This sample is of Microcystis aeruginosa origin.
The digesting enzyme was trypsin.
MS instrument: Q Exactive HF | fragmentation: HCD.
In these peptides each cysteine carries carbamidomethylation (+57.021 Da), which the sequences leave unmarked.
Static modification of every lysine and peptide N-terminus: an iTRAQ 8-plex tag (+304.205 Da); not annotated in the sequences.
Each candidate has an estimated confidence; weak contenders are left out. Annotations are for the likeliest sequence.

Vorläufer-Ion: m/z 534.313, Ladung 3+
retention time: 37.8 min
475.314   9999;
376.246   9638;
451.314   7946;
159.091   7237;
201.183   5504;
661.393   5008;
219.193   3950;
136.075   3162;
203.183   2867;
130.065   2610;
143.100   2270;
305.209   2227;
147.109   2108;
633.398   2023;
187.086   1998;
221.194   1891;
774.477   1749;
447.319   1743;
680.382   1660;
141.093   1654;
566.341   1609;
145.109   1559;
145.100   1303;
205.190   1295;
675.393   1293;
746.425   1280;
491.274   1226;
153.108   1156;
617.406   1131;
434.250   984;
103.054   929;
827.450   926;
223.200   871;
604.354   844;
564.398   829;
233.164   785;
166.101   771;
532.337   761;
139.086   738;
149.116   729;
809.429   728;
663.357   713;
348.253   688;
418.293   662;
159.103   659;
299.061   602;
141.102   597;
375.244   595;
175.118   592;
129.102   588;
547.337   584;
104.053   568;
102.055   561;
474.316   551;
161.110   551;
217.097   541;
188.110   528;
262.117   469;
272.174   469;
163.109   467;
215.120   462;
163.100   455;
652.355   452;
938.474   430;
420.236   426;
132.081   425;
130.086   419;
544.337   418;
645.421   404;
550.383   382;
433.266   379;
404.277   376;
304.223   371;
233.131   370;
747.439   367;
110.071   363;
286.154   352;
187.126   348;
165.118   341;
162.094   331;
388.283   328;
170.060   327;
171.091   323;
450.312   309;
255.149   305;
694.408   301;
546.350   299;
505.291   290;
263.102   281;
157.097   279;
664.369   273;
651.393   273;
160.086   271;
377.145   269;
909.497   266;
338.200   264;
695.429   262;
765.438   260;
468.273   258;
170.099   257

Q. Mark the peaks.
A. 451.314 [y1], 566.341 [y2], 680.382 [y3], 827.450 [y4], 376.246 [b1], 475.314 [b2], 661.393 [b3], 774.477 [b4], 663.357 [y3-NH3], 348.253 [a1], 447.319 [a2], 633.398 [a3], 262.117 [int(FN)], 286.154 [int(VW)], 377.145 [int(FND)], 159.091 [W immonium], 305.209 [intact tag]

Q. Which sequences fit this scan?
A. AVWLFNDK (confident, 99%)